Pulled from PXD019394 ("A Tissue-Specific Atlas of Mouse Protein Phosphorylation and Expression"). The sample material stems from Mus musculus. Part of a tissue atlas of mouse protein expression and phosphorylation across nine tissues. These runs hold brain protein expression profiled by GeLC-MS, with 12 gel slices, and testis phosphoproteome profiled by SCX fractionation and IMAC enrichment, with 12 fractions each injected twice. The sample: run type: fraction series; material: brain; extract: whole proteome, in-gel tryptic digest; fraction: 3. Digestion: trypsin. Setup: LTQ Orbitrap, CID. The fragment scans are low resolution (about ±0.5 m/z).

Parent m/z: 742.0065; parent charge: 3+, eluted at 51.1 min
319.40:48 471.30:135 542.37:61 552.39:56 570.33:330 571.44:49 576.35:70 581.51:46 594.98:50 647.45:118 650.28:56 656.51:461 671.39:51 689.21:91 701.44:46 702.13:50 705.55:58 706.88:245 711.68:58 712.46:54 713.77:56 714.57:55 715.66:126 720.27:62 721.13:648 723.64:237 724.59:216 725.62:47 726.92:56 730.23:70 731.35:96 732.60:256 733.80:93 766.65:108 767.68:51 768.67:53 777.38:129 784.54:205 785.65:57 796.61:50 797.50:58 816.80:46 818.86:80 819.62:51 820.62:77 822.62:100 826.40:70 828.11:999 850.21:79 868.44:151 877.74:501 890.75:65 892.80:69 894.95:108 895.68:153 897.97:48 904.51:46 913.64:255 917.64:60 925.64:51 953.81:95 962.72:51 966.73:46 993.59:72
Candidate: GGGEAVVTLEPC(cam)EGADTYVN(deam)GK (85%)
Monoisotopic mass: 2223.0001 Da
Precursor mass error: -1.1 ppm
Intensity explained: 57%
Cleavages seen: 10 of 21
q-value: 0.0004
Species: Mus musculus
Precursor neutral mass: 2222.998 Da
Stretches of unproven order: G1-E4, A5-V6, P11-E13, D16-T17, Y18-K22
Annotation: b6 471.30; b7-H2O 552.39; b7 570.33; b7 isotope 571.44; y5 581.51; y12-H2O^2+ 647.45; y12^2+ 656.51; b8 671.39; y13^2+ 721.13; y14^2+ 777.38; b9 784.54; b9 isotope 785.65; y7 797.50; b17^2+ 822.62; y15^2+ 828.11; y8 868.44; y16^2+ 877.74; b18-H2O^2+ 894.95; b10 913.64; y9 925.64; b19^2+ or y18-H2O^2+ 953.81; y18^2+ 962.72